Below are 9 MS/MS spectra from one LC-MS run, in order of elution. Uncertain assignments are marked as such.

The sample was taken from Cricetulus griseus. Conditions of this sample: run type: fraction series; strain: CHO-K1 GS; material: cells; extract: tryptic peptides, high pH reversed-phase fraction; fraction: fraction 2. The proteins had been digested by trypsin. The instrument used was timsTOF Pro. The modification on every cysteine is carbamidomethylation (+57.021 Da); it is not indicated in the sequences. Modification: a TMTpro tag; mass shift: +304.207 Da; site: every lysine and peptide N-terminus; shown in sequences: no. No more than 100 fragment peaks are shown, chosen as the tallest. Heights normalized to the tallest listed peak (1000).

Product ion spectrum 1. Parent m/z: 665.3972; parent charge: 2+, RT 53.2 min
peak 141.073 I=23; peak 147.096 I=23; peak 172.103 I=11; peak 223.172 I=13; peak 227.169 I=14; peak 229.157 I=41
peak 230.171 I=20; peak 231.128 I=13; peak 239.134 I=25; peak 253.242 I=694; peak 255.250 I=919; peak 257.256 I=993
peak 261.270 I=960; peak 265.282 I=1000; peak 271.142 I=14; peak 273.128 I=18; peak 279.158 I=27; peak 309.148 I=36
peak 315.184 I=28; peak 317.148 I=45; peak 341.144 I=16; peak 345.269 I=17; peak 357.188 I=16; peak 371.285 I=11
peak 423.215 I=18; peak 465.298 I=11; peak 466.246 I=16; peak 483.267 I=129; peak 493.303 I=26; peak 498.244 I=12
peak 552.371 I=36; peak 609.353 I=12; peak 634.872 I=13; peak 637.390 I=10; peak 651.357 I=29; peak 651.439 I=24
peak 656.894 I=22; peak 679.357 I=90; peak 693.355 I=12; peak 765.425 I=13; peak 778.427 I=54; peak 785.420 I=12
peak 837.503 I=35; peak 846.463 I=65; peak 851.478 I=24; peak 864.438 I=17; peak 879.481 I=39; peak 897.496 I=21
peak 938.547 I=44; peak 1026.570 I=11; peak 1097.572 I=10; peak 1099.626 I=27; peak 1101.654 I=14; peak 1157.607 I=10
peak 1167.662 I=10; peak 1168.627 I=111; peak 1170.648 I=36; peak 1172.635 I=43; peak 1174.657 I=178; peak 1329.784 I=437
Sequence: STGEVTK (0.90)
Mods: only the fixed ones
Share of listed intensity explained: 13%
Bonds covered: 5 of 6
Fragment ions: 465.298 is a2+ | 493.303 is b2+ | 552.371 is y2+ | 651.439 is y3+ | 656.894 is p-NH3++ | 679.357 is b4+ | 778.427 is b5+ | 837.503 is y5+ | 851.478 is a6+ | 879.481 is b6+ | 938.547 is y6+ | 1329.784 is p+

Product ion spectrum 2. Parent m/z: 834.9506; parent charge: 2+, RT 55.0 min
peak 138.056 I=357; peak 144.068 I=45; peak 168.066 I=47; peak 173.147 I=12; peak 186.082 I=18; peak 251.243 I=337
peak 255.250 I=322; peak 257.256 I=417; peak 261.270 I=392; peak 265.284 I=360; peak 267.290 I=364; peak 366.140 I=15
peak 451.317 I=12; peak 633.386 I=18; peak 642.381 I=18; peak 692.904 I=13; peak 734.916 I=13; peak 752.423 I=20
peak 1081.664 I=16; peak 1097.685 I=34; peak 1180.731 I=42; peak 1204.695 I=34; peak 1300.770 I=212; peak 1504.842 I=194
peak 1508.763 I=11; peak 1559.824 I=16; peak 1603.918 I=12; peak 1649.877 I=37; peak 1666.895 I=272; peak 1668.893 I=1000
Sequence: SEGTTSTSYK (0.60)
Fragment ions: 451.317 is y1+ | 1668.893 is p+

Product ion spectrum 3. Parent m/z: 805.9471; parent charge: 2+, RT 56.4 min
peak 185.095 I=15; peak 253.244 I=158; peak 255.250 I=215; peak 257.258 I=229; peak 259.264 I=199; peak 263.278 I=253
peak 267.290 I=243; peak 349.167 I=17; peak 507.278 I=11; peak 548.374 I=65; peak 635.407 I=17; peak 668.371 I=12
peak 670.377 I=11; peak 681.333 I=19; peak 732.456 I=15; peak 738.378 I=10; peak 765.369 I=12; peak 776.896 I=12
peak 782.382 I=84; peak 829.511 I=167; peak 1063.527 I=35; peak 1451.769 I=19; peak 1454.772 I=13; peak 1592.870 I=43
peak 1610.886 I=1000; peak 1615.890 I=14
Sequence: SDSSTPPSPK (0.90)
Mods: only the fixed ones
Share of listed intensity explained: 49%
Bonds covered: 6 of 9
Fragment ions: 507.278 is b2+ | 548.374 is y2+ | 635.407 is y3+ | 681.333 is b4+ | 732.456 is y4+ | 782.382 is b5+ | 829.511 is y5+ | 1063.527 is b8+ | 1610.886 is p+

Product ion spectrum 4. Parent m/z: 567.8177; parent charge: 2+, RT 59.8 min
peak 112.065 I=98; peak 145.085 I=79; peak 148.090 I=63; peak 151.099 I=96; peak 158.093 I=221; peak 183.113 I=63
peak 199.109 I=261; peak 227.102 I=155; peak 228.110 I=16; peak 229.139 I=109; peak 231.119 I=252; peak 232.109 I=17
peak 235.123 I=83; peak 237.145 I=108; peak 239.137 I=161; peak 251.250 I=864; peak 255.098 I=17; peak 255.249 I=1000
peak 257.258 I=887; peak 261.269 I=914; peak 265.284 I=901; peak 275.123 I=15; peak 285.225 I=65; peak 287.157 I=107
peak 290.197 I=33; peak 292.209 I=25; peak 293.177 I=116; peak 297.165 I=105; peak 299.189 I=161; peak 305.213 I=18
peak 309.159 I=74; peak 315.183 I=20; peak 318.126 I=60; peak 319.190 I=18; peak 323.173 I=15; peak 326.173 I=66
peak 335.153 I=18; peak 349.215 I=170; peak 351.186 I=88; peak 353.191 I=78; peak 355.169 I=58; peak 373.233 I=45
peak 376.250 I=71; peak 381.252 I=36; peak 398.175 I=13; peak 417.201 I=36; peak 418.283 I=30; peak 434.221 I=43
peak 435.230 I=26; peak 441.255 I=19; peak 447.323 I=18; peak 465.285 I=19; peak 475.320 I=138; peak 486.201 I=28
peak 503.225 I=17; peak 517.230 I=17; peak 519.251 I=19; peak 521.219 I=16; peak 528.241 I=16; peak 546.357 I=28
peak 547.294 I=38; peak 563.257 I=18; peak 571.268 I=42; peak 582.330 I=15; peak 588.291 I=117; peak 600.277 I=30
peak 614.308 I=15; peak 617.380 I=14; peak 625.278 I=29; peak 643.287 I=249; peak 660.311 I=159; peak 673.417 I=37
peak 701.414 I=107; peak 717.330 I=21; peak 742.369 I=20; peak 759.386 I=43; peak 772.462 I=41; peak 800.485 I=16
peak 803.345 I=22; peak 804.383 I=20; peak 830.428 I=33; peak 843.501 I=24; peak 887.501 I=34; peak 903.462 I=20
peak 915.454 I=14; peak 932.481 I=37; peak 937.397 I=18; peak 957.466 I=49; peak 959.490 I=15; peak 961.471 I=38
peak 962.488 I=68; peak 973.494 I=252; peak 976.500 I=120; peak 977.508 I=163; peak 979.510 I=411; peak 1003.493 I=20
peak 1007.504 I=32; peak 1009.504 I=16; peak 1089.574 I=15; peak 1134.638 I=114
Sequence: AVPEVCR (0.90)
Mods: only the fixed ones
Share of listed intensity explained: 11%
Bonds covered: 5 of 6
Fragment ions: 158.093 is y1-NH3+ | 305.213 is intact tag | 318.126 is y2-NH3+ | 335.153 is y2+ | 376.250 is b1+ | 434.221 is y3+ | 447.323 is a2+ | 475.320 is b2+ | 563.257 is y4+ | 643.287 is y5-NH3+ | 660.311 is y5+ | 673.417 is a4+ | 701.414 is b4+ | 742.369 is y6-NH3+ | 759.386 is y6+ | 800.485 is b5+

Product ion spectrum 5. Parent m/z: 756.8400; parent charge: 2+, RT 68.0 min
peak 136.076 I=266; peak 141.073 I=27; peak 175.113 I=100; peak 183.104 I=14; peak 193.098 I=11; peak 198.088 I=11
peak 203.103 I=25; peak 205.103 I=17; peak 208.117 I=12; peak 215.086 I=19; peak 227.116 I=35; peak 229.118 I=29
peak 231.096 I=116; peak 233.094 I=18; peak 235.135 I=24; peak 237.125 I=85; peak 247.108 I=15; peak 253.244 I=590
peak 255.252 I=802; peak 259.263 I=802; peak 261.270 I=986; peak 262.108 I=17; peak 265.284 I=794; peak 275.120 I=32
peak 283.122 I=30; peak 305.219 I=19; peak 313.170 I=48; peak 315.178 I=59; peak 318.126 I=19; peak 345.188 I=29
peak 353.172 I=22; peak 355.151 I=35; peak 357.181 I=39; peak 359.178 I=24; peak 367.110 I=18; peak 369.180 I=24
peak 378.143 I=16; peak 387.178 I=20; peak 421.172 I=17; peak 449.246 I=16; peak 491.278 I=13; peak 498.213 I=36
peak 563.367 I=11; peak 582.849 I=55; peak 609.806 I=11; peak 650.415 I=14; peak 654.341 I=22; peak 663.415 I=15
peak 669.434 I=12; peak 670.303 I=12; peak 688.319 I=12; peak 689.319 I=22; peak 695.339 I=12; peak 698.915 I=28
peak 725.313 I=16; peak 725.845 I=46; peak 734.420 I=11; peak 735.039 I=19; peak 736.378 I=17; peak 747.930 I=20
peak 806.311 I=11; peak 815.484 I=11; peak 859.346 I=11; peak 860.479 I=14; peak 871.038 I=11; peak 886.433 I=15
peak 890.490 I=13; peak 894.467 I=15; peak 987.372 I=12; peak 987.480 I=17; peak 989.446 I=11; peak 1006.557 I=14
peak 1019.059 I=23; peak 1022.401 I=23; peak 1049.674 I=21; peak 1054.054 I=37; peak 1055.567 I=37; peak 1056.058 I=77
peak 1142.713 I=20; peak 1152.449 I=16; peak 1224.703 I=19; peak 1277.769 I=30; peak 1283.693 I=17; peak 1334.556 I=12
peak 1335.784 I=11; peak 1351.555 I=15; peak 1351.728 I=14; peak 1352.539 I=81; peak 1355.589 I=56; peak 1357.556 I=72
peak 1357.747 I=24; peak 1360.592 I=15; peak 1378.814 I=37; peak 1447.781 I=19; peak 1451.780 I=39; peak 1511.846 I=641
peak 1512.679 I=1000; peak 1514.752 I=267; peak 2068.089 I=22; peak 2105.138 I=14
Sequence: GEYTMEYCR (0.90)
Mods: only the fixed ones
Share of listed intensity explained: 17%
Bonds covered: 4 of 8
Fragment ions: 136.076 is imm. Y | 318.126 is y2-NH3+ | 421.172 is y6-H2O++ | 491.278 is b2+ | 498.213 is y3+ | 654.341 is b3+ | 859.346 is y6+ | 886.433 is b5+ | 1022.401 is y7+ | 1512.679 is p+

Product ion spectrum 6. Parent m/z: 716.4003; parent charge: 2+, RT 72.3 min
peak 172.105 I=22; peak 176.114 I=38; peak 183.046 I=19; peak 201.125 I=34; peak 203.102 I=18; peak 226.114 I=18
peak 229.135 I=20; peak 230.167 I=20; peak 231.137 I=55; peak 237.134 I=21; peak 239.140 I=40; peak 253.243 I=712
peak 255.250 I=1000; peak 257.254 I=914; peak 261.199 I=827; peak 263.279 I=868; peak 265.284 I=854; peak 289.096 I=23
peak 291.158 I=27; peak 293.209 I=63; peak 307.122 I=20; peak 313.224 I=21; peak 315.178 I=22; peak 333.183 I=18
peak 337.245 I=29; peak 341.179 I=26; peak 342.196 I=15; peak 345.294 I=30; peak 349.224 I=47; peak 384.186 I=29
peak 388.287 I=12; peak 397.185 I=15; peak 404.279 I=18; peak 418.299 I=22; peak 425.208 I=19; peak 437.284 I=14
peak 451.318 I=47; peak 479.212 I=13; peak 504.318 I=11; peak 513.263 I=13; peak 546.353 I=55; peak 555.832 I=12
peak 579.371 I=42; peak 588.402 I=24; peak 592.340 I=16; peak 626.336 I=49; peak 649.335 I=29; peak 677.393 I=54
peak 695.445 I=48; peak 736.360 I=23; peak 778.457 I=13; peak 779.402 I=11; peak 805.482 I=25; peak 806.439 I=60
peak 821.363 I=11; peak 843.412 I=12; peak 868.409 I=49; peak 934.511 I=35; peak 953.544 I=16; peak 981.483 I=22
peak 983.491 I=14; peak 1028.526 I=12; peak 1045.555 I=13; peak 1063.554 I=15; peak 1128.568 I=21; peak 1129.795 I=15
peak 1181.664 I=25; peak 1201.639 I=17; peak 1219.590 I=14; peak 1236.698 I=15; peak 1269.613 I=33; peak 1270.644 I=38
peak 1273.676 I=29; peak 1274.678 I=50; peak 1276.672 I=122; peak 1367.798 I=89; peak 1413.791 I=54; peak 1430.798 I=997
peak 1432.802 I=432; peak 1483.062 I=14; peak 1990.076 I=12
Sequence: SSEEMIK (0.50)
Fragment ions: 451.318 is y1+ | 695.445 is y3+ | 868.409 is b5+ | 953.544 is y5+ | 981.483 is b6+

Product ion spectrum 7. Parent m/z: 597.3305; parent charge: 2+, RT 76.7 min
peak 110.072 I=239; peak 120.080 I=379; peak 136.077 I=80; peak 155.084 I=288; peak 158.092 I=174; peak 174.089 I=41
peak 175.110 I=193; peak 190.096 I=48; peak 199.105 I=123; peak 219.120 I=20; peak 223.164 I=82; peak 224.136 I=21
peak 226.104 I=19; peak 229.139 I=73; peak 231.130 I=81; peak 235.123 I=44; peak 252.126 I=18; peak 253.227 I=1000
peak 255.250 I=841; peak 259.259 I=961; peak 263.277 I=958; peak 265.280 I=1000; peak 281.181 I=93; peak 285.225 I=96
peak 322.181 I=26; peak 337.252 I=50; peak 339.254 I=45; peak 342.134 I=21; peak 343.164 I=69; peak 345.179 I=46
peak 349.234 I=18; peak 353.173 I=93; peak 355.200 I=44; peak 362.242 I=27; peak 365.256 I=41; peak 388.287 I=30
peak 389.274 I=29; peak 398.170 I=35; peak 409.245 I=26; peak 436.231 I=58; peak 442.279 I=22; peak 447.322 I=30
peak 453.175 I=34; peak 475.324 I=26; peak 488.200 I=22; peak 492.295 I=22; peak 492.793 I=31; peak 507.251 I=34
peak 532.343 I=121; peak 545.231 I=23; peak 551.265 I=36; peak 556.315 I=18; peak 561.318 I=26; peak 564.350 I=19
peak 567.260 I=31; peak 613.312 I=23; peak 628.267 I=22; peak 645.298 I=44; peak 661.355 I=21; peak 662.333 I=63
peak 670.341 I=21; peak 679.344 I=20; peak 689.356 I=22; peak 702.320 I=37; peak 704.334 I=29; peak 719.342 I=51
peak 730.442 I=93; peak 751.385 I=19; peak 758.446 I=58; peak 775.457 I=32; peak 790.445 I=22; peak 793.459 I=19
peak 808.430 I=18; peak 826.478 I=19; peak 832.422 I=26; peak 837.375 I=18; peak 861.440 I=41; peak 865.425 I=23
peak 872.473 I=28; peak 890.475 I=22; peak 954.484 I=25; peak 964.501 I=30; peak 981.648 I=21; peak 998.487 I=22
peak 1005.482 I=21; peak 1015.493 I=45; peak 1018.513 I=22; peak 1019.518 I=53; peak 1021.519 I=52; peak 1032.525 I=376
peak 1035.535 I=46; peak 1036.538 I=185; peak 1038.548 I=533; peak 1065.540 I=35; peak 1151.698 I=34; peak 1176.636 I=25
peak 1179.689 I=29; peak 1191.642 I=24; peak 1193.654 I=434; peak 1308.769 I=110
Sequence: GLGPENFR (0.90)
Mods: only the fixed ones
Share of listed intensity explained: 11%
Bonds covered: 5 of 7
Fragment ions: 120.080 is imm. F | 158.092 is y1-NH3+ | 322.181 is y2+ | 362.242 is b1+ | 436.231 is y3+ | 447.322 is a2+ | 475.324 is b2+ | 532.343 is b3+ | 645.298 is y5-NH3+ | 662.333 is y5+ | 702.320 is y6-NH3+ | 719.342 is y6+ | 730.442 is a5+ | 758.446 is b5+ | 832.422 is y7+ | 872.473 is b6+

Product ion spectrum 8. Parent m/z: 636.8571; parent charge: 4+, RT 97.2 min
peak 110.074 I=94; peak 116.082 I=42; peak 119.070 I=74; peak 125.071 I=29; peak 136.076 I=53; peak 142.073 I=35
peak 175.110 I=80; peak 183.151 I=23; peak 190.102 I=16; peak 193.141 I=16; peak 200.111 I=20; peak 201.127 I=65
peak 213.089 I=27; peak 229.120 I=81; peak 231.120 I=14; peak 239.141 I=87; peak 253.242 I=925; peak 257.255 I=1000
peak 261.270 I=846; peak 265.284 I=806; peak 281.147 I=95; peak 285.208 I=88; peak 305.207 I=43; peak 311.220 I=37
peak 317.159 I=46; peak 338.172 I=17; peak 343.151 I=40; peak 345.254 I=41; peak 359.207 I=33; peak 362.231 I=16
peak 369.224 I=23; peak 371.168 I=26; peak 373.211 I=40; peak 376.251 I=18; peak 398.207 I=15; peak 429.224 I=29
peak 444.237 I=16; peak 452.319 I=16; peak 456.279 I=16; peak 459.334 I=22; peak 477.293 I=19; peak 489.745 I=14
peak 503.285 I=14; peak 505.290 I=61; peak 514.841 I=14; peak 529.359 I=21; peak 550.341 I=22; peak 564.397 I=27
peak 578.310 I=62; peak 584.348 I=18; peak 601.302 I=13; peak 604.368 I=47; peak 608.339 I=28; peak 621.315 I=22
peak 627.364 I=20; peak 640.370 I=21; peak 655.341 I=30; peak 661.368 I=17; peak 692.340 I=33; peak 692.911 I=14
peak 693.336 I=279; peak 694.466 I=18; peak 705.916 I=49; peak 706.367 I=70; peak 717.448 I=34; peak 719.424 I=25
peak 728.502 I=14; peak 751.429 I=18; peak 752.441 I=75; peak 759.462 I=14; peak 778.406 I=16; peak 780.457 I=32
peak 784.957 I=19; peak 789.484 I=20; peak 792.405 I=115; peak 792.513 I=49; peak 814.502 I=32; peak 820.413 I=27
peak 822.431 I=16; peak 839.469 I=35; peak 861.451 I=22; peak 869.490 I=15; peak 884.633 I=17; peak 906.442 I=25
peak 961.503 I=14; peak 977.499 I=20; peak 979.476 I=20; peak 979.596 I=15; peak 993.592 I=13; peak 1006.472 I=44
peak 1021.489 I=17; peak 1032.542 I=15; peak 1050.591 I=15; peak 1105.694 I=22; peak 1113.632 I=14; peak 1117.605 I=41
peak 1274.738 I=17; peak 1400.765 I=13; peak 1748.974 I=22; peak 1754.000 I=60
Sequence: EAMAAGADIPKEPAQPLAR (0.90)
Mods: only the fixed ones
Share of listed intensity explained: 4%
Bonds covered: 6 of 18
Fragment ions: 477.293 is a2+ | 505.290 is b2+ | 584.348 is y5+ | 608.339 is a3+ | 705.916 is y10++ | 752.441 is y7+ | 778.406 is b5+ | 1021.489 is b8+ | 1748.974 is y14-H2O+

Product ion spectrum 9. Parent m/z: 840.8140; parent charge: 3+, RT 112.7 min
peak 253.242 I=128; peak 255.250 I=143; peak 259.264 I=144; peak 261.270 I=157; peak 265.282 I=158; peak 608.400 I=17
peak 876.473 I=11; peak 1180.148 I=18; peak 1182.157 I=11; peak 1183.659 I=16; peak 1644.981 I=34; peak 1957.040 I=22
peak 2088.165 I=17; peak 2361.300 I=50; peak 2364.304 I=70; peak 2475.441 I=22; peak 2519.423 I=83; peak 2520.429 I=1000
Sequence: QATVGDVNTDRPGLLDLK (0.60)
Fragment ions: 608.400 is y8++ | 876.473 is b6+ | 1644.981 is y12+ | 1957.040 is b16+ | 2088.165 is y17+ | 2520.429 is p+